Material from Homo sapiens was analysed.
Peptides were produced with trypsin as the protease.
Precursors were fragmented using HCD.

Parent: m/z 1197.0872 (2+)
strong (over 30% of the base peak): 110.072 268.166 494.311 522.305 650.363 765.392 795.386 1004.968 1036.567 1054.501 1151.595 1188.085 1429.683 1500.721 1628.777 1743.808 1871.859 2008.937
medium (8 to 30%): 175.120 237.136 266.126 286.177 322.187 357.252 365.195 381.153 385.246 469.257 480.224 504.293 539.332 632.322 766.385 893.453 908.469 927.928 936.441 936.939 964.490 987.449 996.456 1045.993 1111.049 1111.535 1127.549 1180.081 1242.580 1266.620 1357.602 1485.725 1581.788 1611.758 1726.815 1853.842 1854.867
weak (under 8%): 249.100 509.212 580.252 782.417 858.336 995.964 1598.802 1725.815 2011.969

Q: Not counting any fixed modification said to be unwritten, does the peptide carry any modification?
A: No, nothing to report.

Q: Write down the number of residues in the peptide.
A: Residue count: 19.

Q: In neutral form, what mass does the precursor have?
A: Neutral mass = 2 × (m/z − 1.00728) = 2392.160 Da.

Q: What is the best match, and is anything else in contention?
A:
1. ATIVHQDQAYDDKIYYFFR, secure

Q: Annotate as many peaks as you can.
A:
y15²⁺ 1004.97
b3-H2O 268.17
y5 795.39
y7 1036.57
y13 1743.81
y8 1151.60
b5 522.31
b7 765.39
p-H2O²⁺ 1188.09
b6 650.36
y14 1871.86
y16²⁺ 1054.50
y12 1628.78
immonium H 110.07
y15 2008.94
y11 1500.72
y10 1429.68
a5 494.31
y4 632.32
y9 1266.62
y3 469.26
b3 286.18
b11 1242.58
y6 908.47
internal-HQ 266.13
b8 893.45
b12 1357.60
b9 964.49
internal-HQD 381.15
y1 175.12
y12-NH3 1611.76
y14-NH3²⁺ 927.93
y14²⁺ M+1 936.94
y2 322.19
b4 385.25
internal-VH 237.14
y17²⁺ 1111.05
b10 1127.55
b5-H2O 504.29
y14²⁺ 936.44
internal-VHQ 365.20
a4 357.25
y15-NH3²⁺ 996.46
y16-NH3²⁺ 1045.99
y14-H2O 1853.84
internal-VHQD 480.22
internal-HQDQ 509.21
y15-H2O²⁺ 995.96

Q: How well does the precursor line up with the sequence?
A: The m/z should be 1197.0817 in theory, so the error is +4.6 ppm.